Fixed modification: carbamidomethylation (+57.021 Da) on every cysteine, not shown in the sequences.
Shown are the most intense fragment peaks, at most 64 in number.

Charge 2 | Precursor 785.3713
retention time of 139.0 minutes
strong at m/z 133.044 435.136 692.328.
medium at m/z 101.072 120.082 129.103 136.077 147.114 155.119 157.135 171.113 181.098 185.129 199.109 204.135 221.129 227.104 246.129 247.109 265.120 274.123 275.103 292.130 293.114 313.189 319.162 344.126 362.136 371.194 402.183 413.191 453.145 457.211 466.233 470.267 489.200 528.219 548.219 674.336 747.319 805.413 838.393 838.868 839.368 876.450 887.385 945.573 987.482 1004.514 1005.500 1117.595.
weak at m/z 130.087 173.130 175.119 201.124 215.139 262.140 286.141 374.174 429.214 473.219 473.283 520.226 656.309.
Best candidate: EYCIQALPEFDGK [99%]
Modified residues: only the fixed ones; Theoretical neutral mass: 1568.7181 Da; Mass error: +6.3 ppm; Matched intensity: 74%; Backbone bonds with an ion: 10 of 12; Stretches of unproven order: E1-Y2, P8-E9
Peaks accounted for: y1 = 147.114; y2 = 204.135; y3 = 319.162; y4 = 466.233; y6 = 692.328; y7 = 805.413; y8 = 876.450; y9 = 1004.514; y10 = 1117.595; b2 = 293.114; b3 = 453.145; y1-H2O = 129.103; y1-NH3 = 130.087; y9-NH3 = 987.482; b2-H2O = 275.103; b3-H2O = 435.136; b4-H2O = 548.219; b6-H2O = 747.319; a2 = 265.120; internal AL-CO = 157.135; internal AL = 185.129; internal PE-CO = 199.109; internal PE = 227.104; internal CI-CO = 246.129; internal CI = 274.123; internal IQA = 313.189; internal PEF = 374.174; internal CIQ = 402.183; internal CIQA = 473.219; internal PEFD = 489.200; imm(Q) = 101.072; imm(F) = 120.082; imm(C(cam)) = 133.044; imm(Y) = 136.077

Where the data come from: The sample derives from Homo sapiens. Sample conditions: method: Q Exactive, LC-MS/MS. Method used for fragmentation: HCD.